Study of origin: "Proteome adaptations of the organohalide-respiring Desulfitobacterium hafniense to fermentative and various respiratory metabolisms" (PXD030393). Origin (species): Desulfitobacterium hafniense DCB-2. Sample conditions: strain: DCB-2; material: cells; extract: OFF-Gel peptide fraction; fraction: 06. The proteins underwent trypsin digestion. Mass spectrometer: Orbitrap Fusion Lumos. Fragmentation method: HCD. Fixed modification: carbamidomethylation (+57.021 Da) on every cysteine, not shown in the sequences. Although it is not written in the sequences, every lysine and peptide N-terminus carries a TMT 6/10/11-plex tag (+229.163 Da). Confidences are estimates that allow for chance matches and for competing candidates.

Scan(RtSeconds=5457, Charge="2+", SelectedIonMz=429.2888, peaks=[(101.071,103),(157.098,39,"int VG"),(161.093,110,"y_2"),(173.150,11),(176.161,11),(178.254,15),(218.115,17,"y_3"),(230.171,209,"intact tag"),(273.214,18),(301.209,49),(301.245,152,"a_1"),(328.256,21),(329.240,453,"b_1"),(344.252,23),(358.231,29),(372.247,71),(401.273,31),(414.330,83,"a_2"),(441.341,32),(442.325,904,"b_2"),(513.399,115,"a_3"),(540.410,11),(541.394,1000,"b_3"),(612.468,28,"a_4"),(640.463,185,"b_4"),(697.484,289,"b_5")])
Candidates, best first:
1. VIVVGAA: 95%
Calculated monoisotopic mass: 856.5585 Da; Precursor mass error: +5.3 ppm; Species: Desulfitobacterium hafniense; Measured neutral mass: 856.563 Da; Cleavage: one end was not made by the enzyme